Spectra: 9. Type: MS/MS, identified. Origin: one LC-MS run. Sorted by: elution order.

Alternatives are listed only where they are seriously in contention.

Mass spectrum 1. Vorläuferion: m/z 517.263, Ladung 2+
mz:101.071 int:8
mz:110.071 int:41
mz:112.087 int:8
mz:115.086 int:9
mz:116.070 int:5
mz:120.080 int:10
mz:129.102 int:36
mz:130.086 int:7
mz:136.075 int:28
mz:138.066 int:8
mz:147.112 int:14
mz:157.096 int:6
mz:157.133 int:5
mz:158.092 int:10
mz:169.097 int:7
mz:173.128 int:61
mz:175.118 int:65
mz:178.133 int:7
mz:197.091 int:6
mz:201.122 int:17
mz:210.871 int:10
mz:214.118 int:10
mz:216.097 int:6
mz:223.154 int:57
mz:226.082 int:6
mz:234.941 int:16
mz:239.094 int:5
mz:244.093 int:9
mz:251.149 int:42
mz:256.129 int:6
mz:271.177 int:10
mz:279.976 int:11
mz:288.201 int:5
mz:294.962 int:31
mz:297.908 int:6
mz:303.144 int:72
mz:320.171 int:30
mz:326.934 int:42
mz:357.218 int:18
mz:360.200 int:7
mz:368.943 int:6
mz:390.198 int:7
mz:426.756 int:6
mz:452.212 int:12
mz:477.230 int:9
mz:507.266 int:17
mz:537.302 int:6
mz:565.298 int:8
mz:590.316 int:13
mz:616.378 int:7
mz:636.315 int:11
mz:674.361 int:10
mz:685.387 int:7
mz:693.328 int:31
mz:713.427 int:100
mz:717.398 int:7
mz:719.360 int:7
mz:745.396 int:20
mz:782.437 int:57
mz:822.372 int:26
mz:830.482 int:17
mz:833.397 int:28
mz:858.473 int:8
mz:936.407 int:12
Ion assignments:
* 147.112 = y1 +K
* 390.198 = y4 +GGE
* 477.230 = y5 +S
* 590.316 = y6 +L
* 719.360 = y7 +E
* 833.397 = y8 +N
* 201.122 = b2 +SI
* 129.102 = y1-H2O
* 130.086 = y1-NH3
* 173.128 = a2
Potential peptides: {"SINELSGGEK": "very likely"}
Stretches of unproven order: S1-I2, G7-E9

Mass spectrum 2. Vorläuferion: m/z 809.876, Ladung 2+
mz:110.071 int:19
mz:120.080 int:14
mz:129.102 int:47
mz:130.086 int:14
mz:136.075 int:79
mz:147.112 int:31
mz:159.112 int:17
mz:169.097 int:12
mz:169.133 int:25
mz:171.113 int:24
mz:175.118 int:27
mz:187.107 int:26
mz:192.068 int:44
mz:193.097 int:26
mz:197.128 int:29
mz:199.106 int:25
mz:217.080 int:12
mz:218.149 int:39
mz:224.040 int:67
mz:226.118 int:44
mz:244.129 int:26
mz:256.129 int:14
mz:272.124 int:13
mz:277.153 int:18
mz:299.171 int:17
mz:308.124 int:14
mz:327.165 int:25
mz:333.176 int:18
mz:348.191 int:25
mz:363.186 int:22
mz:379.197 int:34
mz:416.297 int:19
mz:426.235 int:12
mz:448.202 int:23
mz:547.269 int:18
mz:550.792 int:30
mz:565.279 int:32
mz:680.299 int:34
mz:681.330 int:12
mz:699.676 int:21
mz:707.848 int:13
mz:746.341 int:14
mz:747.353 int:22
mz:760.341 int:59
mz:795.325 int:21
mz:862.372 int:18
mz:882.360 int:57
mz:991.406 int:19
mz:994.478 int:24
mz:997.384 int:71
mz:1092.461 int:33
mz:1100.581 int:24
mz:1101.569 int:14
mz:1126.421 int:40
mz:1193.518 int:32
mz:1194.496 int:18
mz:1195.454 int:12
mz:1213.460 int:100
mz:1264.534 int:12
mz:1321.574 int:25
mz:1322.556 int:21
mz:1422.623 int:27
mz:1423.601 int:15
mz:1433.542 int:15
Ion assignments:
* 147.112 = y1 +K
* 218.149 = y2 +A
* 333.176 = y3 +D
* 448.202 = y4 +D
* 547.269 = y5 +V
* 747.353 = y7 +AE
* 862.372 = y8 +D
* 991.406 = y9 +E
* 1092.461 = y10 +T
* 1193.518 = y11 +T
* 1264.534 = y12 +A
* 1321.574 = y13 +G
* 1422.623 = y14 +T
* 760.341 = y15²⁺ +P
* 197.128 = b2 +VP
* 426.235 = b5 +TGA
* 129.102 = y1-H2O
* 130.086 = y1-NH3
* 169.133 = a2
* 256.129 = int. PTG
* 327.165 = int. PTGA
Potential peptides: {"VPTGATTEDAEVDDAK": "near certain"}
Stretches of unproven order: A10-E11

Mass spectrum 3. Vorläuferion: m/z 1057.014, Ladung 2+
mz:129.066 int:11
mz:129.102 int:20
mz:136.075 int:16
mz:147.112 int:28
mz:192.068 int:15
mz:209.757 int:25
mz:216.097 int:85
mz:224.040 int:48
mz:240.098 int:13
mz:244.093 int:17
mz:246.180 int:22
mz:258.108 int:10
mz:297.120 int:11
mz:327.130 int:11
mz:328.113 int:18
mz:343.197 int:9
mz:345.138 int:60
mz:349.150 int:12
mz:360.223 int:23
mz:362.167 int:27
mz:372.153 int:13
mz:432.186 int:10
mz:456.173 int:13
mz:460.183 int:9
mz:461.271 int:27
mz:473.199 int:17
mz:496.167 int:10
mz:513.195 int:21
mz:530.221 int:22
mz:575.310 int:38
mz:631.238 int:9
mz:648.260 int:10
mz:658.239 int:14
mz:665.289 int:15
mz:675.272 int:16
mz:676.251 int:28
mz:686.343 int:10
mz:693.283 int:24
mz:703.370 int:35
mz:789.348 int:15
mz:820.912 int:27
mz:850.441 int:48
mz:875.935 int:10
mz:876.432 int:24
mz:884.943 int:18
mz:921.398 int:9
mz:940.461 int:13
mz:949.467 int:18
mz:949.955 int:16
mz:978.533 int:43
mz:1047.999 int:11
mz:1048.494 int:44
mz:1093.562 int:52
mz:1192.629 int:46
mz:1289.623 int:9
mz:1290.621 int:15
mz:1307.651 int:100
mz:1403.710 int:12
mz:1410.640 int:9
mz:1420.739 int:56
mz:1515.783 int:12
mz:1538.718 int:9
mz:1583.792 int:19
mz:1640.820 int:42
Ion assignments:
* 147.112 = y1 +K
* 246.180 = y2 +V
* 360.223 = y3 +N
* 461.271 = y4 +T
* 575.310 = y5 +N
* 703.370 = y6 +Q
* 850.441 = y7 +F
* 978.533 = y8 +K
* 1093.562 = y9 +D
* 1192.629 = y10 +V
* 1307.651 = y11 +D
* 1420.739 = y12 +I
* 1583.792 = y13 +Y
* 1640.820 = y14 +G
* 820.912 = y14²⁺
* 884.943 = y15²⁺ +Q
* 949.467 = y16²⁺ +E
* 216.097 = b2 +TN
* 345.138 = b3 +E
* 473.199 = b4 +Q
* 530.221 = b5 +G
* 693.283 = b6 +Y
* 921.398 = b8 +ID
* 1410.640 = b12
* 1538.718 = b13 +Q
* 129.102 = y1-H2O
* 343.197 = y3-NH3
* 686.343 = y6-NH3
* 1290.621 = y11-NH3
* 1403.710 = y12-NH3
* 875.935 = y15-H2O²⁺
* 876.432 = y15-NH3²⁺
* 940.461 = y16-H2O²⁺
* 327.130 = b3-H2O
* 328.113 = b3-NH3
* 456.173 = b4-NH3
* 513.195 = b5-NH3
* 675.272 = b6-H2O
* 676.251 = b6-NH3
* 789.348 = b7-NH3
* 665.289 = a6
* 1047.999 = precursor-H2O²⁺
* 1048.494 = precursor-NH3²⁺
* 240.098 = int. EQ-H2O
* 244.093 = int. NE
* 258.108 = int. EQ
* 349.150 = int. QGY
* 372.153 = int. NEQ
* 136.075 = Imm-Y
Potential peptides: {"TNEQGYIDVDKFQNTNVK": "near certain"}
Stretches of unproven order: T1-N2

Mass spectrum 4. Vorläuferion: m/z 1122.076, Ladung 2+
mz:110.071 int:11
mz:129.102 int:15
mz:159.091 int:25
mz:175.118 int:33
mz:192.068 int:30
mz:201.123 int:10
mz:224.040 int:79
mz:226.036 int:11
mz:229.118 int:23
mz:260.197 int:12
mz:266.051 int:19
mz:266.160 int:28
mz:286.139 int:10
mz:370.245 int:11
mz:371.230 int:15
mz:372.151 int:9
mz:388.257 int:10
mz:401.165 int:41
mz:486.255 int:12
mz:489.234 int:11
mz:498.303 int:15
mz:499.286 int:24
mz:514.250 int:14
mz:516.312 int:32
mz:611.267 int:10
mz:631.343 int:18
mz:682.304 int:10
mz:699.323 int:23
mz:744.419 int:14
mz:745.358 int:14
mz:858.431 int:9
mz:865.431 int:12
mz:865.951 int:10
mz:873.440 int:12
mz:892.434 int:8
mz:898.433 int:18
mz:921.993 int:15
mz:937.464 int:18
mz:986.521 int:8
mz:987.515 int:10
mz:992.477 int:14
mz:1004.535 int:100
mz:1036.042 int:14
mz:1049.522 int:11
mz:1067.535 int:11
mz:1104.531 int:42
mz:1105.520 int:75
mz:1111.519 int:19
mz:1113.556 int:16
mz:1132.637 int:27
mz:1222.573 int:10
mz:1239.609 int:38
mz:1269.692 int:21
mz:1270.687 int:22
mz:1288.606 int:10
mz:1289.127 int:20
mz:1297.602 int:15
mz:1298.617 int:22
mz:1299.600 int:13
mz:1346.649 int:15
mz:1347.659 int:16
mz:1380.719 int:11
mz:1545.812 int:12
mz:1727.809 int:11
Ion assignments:
* 260.197 = y2 +IK
* 388.257 = y3 +Q
* 516.312 = y4 +Q
* 631.343 = y5 +D
* 744.419 = y6 +L
* 1004.535 = y8 +PY
* 1132.637 = y9 +K
* 1269.692 = y10 +H
* 921.993 = y15²⁺
* 1036.042 = y17²⁺ +ID
* 286.139 = b3 +GDI
* 401.165 = b4 +D
* 514.250 = b5 +L
* 699.323 = b7 +NA
* 1111.519 = b10 +FQH
* 1239.609 = b11 +K
* 1727.809 = b15
* 992.477 = b17²⁺ +QQ
* 129.102 = y1-H2O
* 370.245 = y3-H2O
* 371.230 = y3-NH3
* 498.303 = y4-H2O
* 499.286 = y4-NH3
* 986.521 = y8-H2O
* 987.515 = y8-NH3
* 1380.719 = y11-NH3
* 611.267 = b6-NH3
* 682.304 = b7-NH3
* 1222.573 = b11-NH3
* 486.255 = a5
* 1113.556 = precursor-NH3²⁺
* 201.123 = int. DI-CO
* 229.118 = int. DI
* 266.160 = int. HK
* 372.151 = int. DQQ
* 489.234 = int. PYLD
* 110.071 = Imm-H
* 1270.687 = y10+i
Potential peptides: {"GDIDLNAFQHKPYLDQQIK": "near certain"}
Stretches of unproven order: G1-D2, N6-A7, F8-Q9, P12-Y13, I18-K19

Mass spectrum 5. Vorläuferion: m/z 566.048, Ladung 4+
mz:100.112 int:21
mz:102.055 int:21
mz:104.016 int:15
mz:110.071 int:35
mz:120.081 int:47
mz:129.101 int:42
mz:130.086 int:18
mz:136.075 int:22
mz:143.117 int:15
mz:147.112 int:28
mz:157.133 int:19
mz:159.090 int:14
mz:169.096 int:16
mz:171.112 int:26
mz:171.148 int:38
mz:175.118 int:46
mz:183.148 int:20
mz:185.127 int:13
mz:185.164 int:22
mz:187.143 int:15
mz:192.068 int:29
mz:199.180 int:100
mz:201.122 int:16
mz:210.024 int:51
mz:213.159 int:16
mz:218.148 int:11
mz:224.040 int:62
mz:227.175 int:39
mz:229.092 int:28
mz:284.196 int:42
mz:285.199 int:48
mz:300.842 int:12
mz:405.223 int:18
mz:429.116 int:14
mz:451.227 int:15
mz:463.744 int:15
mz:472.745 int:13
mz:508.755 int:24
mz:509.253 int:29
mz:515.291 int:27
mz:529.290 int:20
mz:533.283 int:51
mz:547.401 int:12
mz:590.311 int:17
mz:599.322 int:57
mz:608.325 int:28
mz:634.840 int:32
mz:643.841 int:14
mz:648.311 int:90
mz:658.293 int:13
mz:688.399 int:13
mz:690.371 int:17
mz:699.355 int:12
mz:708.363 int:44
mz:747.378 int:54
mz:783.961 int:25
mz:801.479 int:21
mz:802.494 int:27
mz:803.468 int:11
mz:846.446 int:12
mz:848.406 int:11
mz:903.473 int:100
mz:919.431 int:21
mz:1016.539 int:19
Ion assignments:
* 175.118 = y1 +R
* 405.223 = y3 +VM
* 533.283 = y4 +Q
* 648.311 = y5 +D
* 747.378 = y6 +V
* 846.446 = y7 +V
* 451.227 = b4
* 472.745 = b9²⁺
* 529.290 = b10²⁺ +I
* 608.325 = b12²⁺ +AS
* 643.841 = b13²⁺ +A
* 708.363 = b14²⁺ +E
* 463.744 = b9-H2O²⁺
* 599.322 = b12-H2O²⁺
* 634.840 = b13-H2O²⁺
* 699.355 = b14-H2O²⁺
* 102.055 = a1
* 110.071 = Imm-H
Potential peptides: {"EALHIVHSGIASAEVVDQVMR": "near certain"}
Stretches of unproven order: E1-H4, I5-G9, A11-S12, V19-M20

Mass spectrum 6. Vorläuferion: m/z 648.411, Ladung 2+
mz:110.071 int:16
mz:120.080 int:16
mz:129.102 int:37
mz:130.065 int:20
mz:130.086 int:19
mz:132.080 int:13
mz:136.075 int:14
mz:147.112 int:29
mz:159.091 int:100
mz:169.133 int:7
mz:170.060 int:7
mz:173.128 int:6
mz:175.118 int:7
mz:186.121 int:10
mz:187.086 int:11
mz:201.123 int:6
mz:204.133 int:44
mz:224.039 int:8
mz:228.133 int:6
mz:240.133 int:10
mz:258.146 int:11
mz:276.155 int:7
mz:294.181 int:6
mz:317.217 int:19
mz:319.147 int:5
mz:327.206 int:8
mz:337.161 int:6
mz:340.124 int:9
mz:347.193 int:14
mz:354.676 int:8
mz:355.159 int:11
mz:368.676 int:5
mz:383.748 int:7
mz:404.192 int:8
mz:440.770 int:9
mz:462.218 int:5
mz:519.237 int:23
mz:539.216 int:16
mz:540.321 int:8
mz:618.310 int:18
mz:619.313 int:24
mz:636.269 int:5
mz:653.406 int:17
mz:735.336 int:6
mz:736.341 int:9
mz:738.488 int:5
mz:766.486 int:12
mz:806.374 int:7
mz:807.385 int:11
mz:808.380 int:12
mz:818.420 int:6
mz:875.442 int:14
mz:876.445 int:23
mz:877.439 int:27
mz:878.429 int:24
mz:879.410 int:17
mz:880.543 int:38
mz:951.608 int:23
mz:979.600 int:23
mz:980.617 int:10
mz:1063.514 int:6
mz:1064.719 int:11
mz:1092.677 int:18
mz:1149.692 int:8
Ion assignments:
* 147.112 = y1 +K
* 204.133 = y2 +G
* 317.217 = y3 +L
* 540.321 = b5
* 653.406 = b6 +L
* 327.206 = b6²⁺
* 766.486 = b7 +I
* 383.748 = b7²⁺
* 880.543 = b8 +N
* 440.770 = b8²⁺
* 979.600 = b9 +V
* 1092.677 = b10 +L
* 1149.692 = b11 +G
* 129.102 = y1-H2O
* 130.086 = y1-NH3
* 186.121 = y2-H2O
* 951.608 = a9
Potential peptides: {"GRLNVLINVLGK": "near certain"}
Stretches of unproven order: G1-V5

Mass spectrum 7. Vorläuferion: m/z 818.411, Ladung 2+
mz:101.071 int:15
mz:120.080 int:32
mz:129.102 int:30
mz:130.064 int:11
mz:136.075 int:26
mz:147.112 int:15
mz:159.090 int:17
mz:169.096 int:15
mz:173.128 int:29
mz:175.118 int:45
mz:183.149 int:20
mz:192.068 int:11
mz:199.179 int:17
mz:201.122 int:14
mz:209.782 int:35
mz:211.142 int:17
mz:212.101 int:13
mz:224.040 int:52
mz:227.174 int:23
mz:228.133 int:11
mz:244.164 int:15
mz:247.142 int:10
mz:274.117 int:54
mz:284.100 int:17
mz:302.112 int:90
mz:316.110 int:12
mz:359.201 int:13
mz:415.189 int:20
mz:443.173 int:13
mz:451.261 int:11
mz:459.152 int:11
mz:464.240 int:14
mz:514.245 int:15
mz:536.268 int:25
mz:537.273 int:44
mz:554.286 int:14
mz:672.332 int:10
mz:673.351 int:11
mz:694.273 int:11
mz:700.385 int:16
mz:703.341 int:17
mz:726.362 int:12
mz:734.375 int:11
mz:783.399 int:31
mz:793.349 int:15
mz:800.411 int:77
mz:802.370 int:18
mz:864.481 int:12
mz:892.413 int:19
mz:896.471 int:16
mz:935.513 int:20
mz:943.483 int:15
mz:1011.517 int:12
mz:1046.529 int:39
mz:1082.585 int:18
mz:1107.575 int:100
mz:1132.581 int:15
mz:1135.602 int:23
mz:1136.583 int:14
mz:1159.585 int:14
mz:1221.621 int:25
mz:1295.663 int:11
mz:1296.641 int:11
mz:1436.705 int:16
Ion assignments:
* 175.118 = y1 +R
* 464.240 = y4 +TTS
* 726.362 = y6 +YV
* 783.399 = y7 +G
* 896.471 = y8 +L
* 1107.575 = y10 +PN
* 554.286 = y10²⁺
* 1221.621 = y11 +N
* 302.112 = b2 +DW
* 415.189 = b3 +L
* 284.100 = b2-H2O
* 892.413 = b8-H2O
* 274.117 = a2
* 136.075 = Imm-Y
* 159.090 = Imm-W
Potential peptides: {"DWLNPNLGYVTTSR": "near certain"}
Stretches of unproven order: D1-W2, P5-N6, Y9-V10, T11-S13

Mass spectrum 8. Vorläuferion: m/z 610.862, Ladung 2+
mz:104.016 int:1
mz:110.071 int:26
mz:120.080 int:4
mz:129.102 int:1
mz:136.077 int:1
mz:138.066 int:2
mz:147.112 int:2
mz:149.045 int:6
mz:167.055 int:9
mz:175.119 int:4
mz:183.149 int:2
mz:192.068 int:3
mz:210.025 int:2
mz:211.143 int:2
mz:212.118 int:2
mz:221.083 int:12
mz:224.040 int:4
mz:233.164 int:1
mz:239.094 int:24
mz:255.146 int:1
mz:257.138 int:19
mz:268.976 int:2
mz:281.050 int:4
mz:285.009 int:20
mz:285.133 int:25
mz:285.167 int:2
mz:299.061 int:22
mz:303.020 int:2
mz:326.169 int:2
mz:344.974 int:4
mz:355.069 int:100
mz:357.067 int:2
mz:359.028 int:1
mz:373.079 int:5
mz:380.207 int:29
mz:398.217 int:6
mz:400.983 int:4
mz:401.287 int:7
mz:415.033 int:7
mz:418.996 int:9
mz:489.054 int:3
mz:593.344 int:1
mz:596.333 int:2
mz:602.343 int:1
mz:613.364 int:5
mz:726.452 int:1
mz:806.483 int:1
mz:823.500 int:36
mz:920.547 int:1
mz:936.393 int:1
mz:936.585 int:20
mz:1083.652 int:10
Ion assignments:
* 175.119 = y1 +R
* 401.287 = y3 +IL
* 613.364 = y5 +PD
* 726.452 = y6 +L
* 823.500 = y7 +P
* 936.585 = y8 +L
* 1083.652 = y9 +F
* 285.133 = b2 +HF
* 398.217 = b3 +L
* 596.333 = y5-NH3
* 380.207 = b3-H2O
* 257.138 = a2
* 602.343 = precursor-NH3²⁺
* 183.149 = int. LP-CO
* 211.143 = int. LP
* 326.169 = int. LPD
* 110.071 = Imm-H
* 120.080 = Imm-F
Potential peptides: {"HFLPLPDILR": "near certain"}
Stretches of unproven order: P6-D7

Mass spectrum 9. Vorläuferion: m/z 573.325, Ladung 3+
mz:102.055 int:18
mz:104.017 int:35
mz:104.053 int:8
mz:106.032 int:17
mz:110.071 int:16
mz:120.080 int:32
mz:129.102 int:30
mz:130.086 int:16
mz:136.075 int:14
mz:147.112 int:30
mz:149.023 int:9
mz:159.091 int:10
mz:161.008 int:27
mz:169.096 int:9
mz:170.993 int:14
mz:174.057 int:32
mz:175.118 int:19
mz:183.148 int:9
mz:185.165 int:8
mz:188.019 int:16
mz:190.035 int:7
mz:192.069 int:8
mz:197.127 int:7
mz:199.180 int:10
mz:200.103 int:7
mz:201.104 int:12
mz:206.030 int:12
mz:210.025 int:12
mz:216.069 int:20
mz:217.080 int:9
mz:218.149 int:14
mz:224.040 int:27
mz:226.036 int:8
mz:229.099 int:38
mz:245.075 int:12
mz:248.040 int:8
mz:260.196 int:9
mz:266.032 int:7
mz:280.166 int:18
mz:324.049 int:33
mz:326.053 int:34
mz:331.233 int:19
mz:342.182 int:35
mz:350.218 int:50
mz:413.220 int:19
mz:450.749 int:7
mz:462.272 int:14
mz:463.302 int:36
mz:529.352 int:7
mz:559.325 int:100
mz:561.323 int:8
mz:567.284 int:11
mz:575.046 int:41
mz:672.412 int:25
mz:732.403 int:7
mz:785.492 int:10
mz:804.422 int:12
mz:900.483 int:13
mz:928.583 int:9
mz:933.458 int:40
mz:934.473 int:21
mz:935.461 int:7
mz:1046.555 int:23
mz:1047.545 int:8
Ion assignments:
* 147.112 = y1 +K
* 218.149 = y2 +A
* 331.233 = y3 +L
* 462.272 = y4 +M
* 559.325 = y5 +P
* 280.166 = y5²⁺
* 672.412 = y6 +L
* 785.492 = y7 +L
* 350.218 = b3 +LVH
* 463.302 = b4 +L
* 804.422 = b7 +PED
* 933.458 = b8 +E
* 1046.555 = b9 +L
* 129.102 = y1-H2O
* 130.086 = y1-NH3
* 185.165 = a2
* 342.182 = int. LPM
* 413.220 = int. PMLA
* 102.055 = Imm-E
* 104.053 = Imm-M
* 110.071 = Imm-H
Potential peptides: {"LVHLPEDELLPMLAK": "near certain"}
Stretches of unproven order: L1-H3, P5-D7

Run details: The digestion used trypsin. Measured on Q Exactive HF.